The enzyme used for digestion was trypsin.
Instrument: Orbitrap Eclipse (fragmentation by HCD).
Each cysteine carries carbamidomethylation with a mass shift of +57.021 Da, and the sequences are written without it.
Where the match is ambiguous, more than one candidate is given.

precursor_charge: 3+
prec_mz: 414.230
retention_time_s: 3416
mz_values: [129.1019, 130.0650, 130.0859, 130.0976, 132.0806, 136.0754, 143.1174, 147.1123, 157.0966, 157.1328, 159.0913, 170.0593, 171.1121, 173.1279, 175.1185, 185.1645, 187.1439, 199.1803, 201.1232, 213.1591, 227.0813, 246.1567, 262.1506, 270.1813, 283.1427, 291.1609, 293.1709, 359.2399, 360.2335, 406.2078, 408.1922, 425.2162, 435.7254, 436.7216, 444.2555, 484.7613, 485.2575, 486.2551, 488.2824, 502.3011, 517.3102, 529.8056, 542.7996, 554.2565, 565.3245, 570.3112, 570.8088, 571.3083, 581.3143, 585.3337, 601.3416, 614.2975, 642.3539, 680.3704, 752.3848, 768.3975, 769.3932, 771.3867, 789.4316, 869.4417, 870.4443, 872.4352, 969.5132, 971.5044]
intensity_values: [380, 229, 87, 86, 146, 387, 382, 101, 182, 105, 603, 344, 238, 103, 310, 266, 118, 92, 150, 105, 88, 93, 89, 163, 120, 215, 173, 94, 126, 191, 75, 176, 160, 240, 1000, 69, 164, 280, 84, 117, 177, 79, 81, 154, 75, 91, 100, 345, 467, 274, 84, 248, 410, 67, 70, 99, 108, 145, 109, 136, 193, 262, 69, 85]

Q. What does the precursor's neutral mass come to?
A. Take the m/z, subtract 1.00728, multiply what remains by 3, and you get 1239.668 Da.

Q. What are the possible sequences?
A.
- VGIVTW(+3.99)HPTAR | 90%

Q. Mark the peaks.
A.
y4: 444.26
imm. W: 159.09
y5: 581.31
b6-H2O: 642.35
int GI-CO: 143.12
a2: 129.10
y10++: 571.31
y1: 175.12
y8++: 486.26
int IV-CO: 185.16
y7: 872.44
y7++: 436.72
int GI: 171.11
y5++: 291.16
b2: 157.10
b3: 270.18
int VT: 201.12
y6: 771.39
int IV: 213.16
int VT-CO: 173.13
y2: 246.16
y8: 971.50
y9++: 542.80